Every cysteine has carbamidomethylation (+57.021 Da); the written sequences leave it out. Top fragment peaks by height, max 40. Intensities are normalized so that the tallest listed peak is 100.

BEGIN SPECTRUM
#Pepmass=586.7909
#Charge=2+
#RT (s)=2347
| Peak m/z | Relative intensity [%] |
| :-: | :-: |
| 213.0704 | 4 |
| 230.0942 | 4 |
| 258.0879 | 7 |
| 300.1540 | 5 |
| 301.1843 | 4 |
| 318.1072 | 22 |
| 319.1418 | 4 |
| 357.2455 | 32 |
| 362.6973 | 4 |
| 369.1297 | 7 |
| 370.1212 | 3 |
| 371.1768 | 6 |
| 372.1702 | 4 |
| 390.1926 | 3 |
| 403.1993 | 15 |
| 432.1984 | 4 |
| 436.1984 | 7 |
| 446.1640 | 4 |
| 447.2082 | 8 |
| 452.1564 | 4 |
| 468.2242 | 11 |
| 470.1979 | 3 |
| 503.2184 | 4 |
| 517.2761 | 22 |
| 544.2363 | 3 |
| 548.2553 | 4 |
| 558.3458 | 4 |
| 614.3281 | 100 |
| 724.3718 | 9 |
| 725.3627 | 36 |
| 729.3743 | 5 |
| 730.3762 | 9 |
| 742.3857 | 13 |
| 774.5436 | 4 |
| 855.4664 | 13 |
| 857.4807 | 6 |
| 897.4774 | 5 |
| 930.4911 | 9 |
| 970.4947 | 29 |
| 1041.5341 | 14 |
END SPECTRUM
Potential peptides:
1. MADLQPCPLK (confidence 99%)
Elemental formula: C50H85N13O15S2
Mass error: -4.9 ppm
Share of listed intensity explained: 68%
Protein: Biotinidase (LOC116066871, A0A8C9ZR97)
Residues: 143-152
Order not shown by the fragments: P8-K10
Interpreted peaks: [(230.09, "int PC-CO"), (258.09, "int PC"), (300.15, "int ADL"), (318.11, "b3"), (357.25, "y3"), (468.22, "int PCPL"), (517.28, "y4"), (614.33, "y5"), (725.36, "y6-NH3"), (742.39, "y6"), (855.47, "y7"), (970.49, "y8"), (1041.53, "y9")]

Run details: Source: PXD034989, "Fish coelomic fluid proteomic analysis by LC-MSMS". Proteins were digested with trypsin. Source instrument: timsTOF Pro.